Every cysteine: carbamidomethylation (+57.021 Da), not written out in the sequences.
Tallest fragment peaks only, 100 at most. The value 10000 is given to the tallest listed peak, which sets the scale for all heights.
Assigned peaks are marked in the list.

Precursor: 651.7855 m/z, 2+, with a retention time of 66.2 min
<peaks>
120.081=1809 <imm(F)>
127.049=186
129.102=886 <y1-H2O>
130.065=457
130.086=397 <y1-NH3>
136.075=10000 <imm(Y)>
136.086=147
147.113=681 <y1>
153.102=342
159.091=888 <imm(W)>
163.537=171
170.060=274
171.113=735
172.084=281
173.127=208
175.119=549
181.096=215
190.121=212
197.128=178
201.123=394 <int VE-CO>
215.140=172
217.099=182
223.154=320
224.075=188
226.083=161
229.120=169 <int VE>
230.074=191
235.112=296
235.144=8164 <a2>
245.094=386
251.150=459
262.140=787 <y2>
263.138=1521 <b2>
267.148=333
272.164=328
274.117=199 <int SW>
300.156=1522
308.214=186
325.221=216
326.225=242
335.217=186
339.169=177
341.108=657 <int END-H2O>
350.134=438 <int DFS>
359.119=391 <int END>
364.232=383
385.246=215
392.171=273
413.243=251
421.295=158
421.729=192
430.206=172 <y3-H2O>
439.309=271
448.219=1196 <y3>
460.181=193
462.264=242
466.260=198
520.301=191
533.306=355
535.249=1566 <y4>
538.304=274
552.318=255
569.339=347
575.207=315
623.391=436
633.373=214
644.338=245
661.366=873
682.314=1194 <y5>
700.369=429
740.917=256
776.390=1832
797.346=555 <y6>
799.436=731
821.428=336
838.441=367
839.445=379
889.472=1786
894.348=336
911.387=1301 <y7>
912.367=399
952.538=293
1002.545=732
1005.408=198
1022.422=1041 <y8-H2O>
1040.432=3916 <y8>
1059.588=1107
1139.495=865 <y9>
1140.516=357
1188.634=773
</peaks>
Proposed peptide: YVENDFSWDK (prob. 0.99)
PTMs: none
Molecular formula: C60H79N13O20
Explained intensity: 60%
Protein: Integrin alpha-IIb (ITGA2B, P08514)
Taxon: Homo sapiens
Observed mass: 1301.556 Da
Specificity: one end was not made by the enzyme

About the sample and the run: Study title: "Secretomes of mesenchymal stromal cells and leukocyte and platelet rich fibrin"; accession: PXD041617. The analysed material came from Homo sapiens. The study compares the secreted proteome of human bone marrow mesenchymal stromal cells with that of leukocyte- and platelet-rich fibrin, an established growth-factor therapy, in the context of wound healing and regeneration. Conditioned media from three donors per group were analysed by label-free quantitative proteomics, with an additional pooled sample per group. Sample conditions: material: L-PRF conditioned medium; extract: conditioned medium, 3 kDa ultrafiltration. Protease used: trypsin. The mass spectrometer used was LTQ Orbitrap Elite, with HCD as the fragmentation method.